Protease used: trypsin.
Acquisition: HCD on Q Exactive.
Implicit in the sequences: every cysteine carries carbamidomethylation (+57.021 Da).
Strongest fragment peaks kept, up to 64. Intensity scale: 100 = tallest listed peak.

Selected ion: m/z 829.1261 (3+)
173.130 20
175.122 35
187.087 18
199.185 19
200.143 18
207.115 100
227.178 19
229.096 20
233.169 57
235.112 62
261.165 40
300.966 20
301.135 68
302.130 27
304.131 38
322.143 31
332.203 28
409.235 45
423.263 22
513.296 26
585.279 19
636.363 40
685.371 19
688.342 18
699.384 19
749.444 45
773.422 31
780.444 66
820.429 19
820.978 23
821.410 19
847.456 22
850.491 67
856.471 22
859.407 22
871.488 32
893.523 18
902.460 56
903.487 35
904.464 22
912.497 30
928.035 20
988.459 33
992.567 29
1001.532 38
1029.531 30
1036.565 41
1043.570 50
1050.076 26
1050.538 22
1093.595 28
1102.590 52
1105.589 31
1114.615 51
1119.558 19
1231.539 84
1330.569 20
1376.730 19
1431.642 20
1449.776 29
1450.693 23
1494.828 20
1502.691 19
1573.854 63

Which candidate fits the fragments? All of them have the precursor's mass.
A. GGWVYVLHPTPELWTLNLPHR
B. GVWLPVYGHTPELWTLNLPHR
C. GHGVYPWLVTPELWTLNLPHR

GGWVYVLHPTPELWTLNLPHR, option A. b and y ions matched to peaks: 11 for A, 7 for B and 7 for C.

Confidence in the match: probable
Peaks accounted for: y1 175.12 | b3 301.14 | y3 409.24 | y5 636.36 | y6 749.44 | y14-NH3++ 847.46 | y7 850.49 | y15-H2O++ 903.49 | y15++ 912.50 | y8 1036.57 | y17++ 1043.57 | b13 1449.78 | y13 1573.85
Probable second peptide in the scan: NNPLFVNLNNELTVEEQVEIR/3 at m/z 828.77, with b2 229.10 | b6 685.37 | y6 773.42 | y7 902.46 | y8 1001.53